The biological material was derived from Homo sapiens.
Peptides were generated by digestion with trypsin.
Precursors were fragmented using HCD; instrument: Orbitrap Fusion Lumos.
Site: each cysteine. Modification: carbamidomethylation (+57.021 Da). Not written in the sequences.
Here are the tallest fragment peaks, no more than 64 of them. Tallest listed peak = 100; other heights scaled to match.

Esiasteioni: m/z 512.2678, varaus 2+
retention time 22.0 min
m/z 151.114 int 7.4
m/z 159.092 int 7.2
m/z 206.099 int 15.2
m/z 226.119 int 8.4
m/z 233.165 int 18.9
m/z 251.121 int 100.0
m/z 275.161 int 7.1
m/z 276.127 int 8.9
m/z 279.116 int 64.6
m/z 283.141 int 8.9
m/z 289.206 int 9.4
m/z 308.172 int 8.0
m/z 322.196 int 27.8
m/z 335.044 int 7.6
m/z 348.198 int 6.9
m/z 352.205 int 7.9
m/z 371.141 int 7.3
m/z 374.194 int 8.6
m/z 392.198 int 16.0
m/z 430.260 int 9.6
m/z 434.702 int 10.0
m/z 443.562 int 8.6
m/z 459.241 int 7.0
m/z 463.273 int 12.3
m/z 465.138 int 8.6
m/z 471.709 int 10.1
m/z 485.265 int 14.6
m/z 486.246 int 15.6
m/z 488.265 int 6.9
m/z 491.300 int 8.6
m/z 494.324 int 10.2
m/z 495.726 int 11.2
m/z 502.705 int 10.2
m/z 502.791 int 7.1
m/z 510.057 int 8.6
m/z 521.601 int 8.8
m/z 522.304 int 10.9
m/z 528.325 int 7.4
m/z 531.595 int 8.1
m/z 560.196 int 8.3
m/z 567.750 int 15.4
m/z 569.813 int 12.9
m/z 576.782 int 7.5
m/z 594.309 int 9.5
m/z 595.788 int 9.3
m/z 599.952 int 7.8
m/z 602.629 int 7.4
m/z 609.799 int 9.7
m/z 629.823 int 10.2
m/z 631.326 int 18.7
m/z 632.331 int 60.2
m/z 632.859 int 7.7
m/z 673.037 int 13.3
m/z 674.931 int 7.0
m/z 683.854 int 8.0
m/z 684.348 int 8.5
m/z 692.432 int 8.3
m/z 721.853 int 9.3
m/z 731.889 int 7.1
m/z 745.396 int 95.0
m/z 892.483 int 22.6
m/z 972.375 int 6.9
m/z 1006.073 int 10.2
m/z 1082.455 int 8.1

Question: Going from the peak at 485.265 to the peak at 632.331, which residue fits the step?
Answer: The difference is 147.066, which corresponds to phenylalanine (F), residue mass 147.068.

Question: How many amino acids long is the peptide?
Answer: Its length is 8 residues.

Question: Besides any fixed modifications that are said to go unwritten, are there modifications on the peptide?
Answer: Yes. Modification list: a SILAC label on K8.

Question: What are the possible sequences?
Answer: MFIFYGNK[Label:2H(4)], 98%

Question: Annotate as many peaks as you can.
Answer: 485.265 is y4, 632.331 is y5, 892.483 is y7, 279.116 is b2, 392.198 is b3, 251.121 is a2

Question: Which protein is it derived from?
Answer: AP-2 complex subunit alpha-2 (AP2A2, O94973), residues 738 to 745.

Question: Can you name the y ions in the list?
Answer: y4, y5 and y7.

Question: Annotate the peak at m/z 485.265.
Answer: m/z 485.265 is assigned as y4, that is, the last 4 residues (YGNK), charge 1+.